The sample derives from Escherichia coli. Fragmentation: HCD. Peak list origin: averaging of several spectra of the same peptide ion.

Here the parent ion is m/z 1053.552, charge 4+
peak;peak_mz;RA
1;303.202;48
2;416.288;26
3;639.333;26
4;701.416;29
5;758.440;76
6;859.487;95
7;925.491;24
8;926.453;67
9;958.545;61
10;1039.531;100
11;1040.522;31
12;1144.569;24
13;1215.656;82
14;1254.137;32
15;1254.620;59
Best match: LGPEEITADIPN[Deamidated]VGEAALSKLDESGIVYIGAEVTGGDILVGK (0.90)
Chemical formula: C186H304N44O66
Calculated mass: 4210.1784 Da
Share of listed intensity explained: 90%
Source protein: DNA-directed RNA polymerase subunit beta (rpoB, P0A8V2)
Peak assignments: 303.202 -> y3, 416.288 -> y4, 639.333 -> b6, 701.416 -> y7, 758.440 -> y8, 859.487 -> y9, 926.453 -> b9, 958.545 -> y10, 1039.531 -> b10, 1040.522 -> b10 iso1, 1215.656 -> y13, 1254.620 -> b25^2